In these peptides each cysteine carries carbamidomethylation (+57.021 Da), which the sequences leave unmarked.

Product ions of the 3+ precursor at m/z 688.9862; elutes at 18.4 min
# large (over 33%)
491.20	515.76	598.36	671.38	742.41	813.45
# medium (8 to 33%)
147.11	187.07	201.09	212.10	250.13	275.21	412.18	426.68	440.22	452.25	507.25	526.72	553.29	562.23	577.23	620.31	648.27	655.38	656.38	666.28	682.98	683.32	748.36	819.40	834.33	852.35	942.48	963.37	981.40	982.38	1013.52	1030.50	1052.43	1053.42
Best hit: EAGHEAAGEEAAEASGPPEKK
Match confidence: 99%
Modified residues: none; Molecular formula: C85H133N25O35; Theoretical neutral mass: 2063.9396 Da; Precursor mass error: -1.4 ppm; Explained intensity: 60%; Cleavages seen: 12 of 20; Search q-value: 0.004; Protein: Cell growth-regulating nucleolar protein (Lyar, Q08288); Location: 225-245; Protein's organism: Mus musculus; Stretches of unproven order: E1-A2, G3-A7, G8-E9, P17-E19
Marked peaks: 147.11: y1, 187.07: int(GE), 201.09: b2, 275.21: y2, 426.68: b9²⁺, 452.25: int(PPEK), 491.20: b10²⁺, 526.72: b11²⁺, 562.23: b12²⁺, 577.23: b6-H2O, 598.36: y5, 648.27: b7-H2O, 655.38: y6, 666.28: b7, 682.98: prec-H2O³⁺, 683.32: prec-NH3³⁺, 742.41: y7, 813.45: y8, 834.33: b9-H2O, 852.35: b9, 942.48: y9, 963.37: b10-H2O, 981.40: b10, 1013.52: y10, 1052.43: b11

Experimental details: Sampled organism(s): Mus musculus. Recorded for this sample: strain: B16F10; material: cells; genotype: stable expression of TurboID-MFN2; extract: streptavidin pull-down of biotinylated proteins. Proteolysis: trypsin. For these measurements the instrument was Q Exactive and fragmentation was done by HCD.